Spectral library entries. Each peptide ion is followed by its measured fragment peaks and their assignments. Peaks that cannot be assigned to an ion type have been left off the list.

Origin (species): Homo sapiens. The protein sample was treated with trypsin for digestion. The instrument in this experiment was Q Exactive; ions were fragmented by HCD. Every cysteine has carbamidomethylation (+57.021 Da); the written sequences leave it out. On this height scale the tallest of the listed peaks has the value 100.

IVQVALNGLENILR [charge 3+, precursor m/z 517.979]
(158.092 11) (y1-NH3)
(175.119 100) (y1)
(185.165 60) (a2)
(213.160 31) (b2)
(271.176 7) (y2-NH3)
(284.196 8) (internal-VAL)
(288.202 30) (y2)
(299.171 10) (internal-QVA)
(341.218 30) (b3)
(401.288 8) (y3)
(498.302 7) (y4-NH3)
(511.320 8) (b5)
(515.332 51) (y4)
(626.359 10) (y5-H2O)
(644.373 84) (y5)
(757.465 8) (y6)
(814.475 18) (y7)
(911.494 7) (y8-NH3)
(928.521 20) (y8)
Confidence in the match: very strong